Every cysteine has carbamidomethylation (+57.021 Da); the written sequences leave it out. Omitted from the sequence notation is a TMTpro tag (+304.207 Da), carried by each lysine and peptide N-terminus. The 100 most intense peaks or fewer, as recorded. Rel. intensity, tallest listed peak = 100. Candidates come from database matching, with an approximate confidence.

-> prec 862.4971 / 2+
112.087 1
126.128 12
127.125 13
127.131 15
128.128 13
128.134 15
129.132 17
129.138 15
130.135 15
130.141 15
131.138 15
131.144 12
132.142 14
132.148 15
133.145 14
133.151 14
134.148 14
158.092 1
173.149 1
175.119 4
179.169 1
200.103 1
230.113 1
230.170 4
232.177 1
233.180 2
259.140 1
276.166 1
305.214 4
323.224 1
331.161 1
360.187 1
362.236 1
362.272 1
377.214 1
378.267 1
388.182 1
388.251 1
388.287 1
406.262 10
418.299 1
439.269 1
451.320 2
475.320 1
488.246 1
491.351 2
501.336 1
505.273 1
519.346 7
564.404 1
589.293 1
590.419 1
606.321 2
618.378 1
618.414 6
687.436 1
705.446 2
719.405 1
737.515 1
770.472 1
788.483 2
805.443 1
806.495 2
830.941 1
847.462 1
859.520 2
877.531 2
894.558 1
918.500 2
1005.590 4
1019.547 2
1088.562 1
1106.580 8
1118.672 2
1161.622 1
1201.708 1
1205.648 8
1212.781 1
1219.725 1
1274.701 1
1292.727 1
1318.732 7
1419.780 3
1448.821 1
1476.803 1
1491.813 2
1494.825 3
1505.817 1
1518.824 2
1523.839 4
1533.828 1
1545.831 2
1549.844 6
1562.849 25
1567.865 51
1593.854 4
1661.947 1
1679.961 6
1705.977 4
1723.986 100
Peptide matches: {"TIVSTAQITQTTR": 0.99}
Formula: C67[13C]7H131N19[15N]2O25 | Theoretical neutral mass: 1722.9801 Da | Error: -0.2 ppm | Explained intensity: 75% | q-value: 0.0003 | Residues the ladder does not order: none
Peaks accounted for:
112.09: immonium R-NH3
126.13: reporter ion
127.13: reporter ion
127.13: reporter ion
128.13: reporter ion
128.13: reporter ion
129.13: reporter ion
129.14: reporter ion
130.14: reporter ion
130.14: reporter ion
131.14: reporter ion
131.14: reporter ion
132.14: reporter ion
132.15: reporter ion
133.15: reporter ion
133.15: reporter ion
134.15: reporter ion
158.09: y1-NH3
175.12: y1
259.14: y2-NH3
276.17: y2
305.21: intact tag
331.16: TQT internal
360.19: y3-NH3
377.21: y3
378.27: a1
388.18: STAQ internal
406.26: b1
488.25: y4-NH3
491.35: a2
501.34: b2-H2O
505.27: y4
519.35: b2
589.29: y5-NH3
590.42: a3
606.32: y5
618.41: b3
687.44: b4-H2O
705.45: b4
719.41: y6
788.48: b5-H2O
806.50: b5
847.46: y7
859.52: b6-H2O
877.53: b6
918.50: y8
1005.59: b7
1019.55: y9
1088.56: y10-H2O
1106.58: y10
1118.67: b8
1201.71: b9-H2O
1205.65: y11
1219.73: b9
1318.73: y12
1448.82: b11
1723.99: precursor

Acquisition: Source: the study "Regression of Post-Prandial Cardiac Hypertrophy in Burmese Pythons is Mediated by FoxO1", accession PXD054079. The biological source of the sample is Python bivittatus. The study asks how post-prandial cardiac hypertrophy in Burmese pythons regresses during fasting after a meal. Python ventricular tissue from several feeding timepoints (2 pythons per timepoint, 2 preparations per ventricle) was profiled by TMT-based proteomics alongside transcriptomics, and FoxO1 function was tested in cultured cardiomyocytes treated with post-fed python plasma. The sample: material: heart ventricle tissue; mixed: pooled feeding timepoints (TMT multiplex). The proteins were cleaved with trypsin. Source instrument: Q Exactive HF-X. Multiply charged fragments may be listed at their singly charged m/z, since the data were charge-deconvoluted.